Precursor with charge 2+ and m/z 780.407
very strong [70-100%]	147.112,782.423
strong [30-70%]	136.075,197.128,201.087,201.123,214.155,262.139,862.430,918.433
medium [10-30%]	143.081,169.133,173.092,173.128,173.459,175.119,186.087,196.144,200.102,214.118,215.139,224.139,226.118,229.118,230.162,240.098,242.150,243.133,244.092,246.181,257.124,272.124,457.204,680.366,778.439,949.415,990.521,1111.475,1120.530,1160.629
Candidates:
* AEAQGIKPQEFVDK (confident, 99%)
PTMs: none
Calculated monoisotopic mass: 1558.7991 Da
Share of listed intensity explained: 34%
Bond coverage: 8 of 13
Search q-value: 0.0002
Residues whose order the peaks leave open: A1-E2, P8-V12
Identified fragments: y1 = 147.11, y2 = 262.14, y7 = 862.43, y8 = 990.52, y10 = 1160.63, y12 2+ = 680.37, b2 = 201.09, b3 = 272.12, b5 = 457.20, a2 = 173.09, int(AQG) = 257.12

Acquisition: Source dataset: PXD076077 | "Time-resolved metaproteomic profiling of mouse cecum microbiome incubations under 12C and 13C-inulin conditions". Proteolysis: trypsin. Fragmentation: HCD; instrument: Orbitrap Fusion.